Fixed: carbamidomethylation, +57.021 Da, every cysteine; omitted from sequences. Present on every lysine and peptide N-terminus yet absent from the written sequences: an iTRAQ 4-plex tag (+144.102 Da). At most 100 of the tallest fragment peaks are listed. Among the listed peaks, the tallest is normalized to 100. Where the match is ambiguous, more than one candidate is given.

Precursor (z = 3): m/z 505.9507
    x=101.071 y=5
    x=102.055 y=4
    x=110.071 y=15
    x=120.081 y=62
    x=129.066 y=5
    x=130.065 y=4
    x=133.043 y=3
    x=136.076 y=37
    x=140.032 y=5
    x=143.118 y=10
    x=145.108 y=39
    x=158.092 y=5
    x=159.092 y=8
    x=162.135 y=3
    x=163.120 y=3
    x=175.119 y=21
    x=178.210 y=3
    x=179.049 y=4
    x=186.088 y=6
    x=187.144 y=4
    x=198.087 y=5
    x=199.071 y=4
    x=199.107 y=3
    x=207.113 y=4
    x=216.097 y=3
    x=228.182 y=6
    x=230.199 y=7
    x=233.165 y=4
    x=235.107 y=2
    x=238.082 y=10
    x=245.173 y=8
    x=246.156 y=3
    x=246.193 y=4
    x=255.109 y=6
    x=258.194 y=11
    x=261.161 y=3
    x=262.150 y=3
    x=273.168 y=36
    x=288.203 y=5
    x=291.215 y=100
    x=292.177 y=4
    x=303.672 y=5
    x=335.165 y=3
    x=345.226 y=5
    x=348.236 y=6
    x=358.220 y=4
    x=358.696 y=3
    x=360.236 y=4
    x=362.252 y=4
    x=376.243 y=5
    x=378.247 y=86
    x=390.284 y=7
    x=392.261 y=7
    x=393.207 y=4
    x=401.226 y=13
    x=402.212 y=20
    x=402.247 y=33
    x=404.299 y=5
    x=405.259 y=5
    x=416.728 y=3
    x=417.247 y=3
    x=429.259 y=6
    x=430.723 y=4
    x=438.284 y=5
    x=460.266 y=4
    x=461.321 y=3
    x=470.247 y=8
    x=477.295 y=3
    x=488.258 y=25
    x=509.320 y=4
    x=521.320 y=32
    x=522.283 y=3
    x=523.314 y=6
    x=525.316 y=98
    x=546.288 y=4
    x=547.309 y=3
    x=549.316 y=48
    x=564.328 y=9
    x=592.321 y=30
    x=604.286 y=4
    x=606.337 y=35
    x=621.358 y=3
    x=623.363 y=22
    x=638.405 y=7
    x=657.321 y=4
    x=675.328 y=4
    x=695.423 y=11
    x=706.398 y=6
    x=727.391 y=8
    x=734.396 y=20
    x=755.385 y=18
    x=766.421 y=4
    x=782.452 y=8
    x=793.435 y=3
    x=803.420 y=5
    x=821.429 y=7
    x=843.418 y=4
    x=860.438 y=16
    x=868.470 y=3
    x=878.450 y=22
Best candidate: LSGFGQSGIFSK
P(correct): 99%
Modified residues: only the fixed ones | Monoisotopic mass: 1514.8337 Da | Mass error: -2.2 ppm | Matched intensity: 58% | Source protein: Alpha-methylacyl-CoA racemase (Amacr, O09174) | Protein positions: 106-117 | Order not shown by the fragments: none
What each peak is:
y1 291.22
y2 378.25
y3 525.32
y4 638.41
y5 695.42
y6 782.45
b1 258.19
b2 345.23
b3 402.25
b4 549.32
b5 606.34
b6 734.40
b7 821.43
b8 878.45
y2-H2O 360.24
b7-H2O 803.42
b8-H2O 860.44
a1 230.20
a4 521.32
a6 706.40
a7 793.44
internal GQ-CO 158.09
internal GQ 186.09
internal QS-H2O 198.09
internal FS-CO 207.11
internal QS 216.10
internal IF-CO 233.17
internal FS 235.11
internal IF 261.16
immonium Q 101.07
immonium F 120.08
cleaved tag 145.11

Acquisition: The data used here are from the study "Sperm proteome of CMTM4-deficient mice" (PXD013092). Taxon: Mus musculus. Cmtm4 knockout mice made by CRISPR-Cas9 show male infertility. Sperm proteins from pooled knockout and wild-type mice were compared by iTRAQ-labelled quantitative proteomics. The sample: material: sperm; itraq mix: Cmtm4 knockout and wild type. The proteins had been digested by trypsin. The peptides were measured on Q Exactive.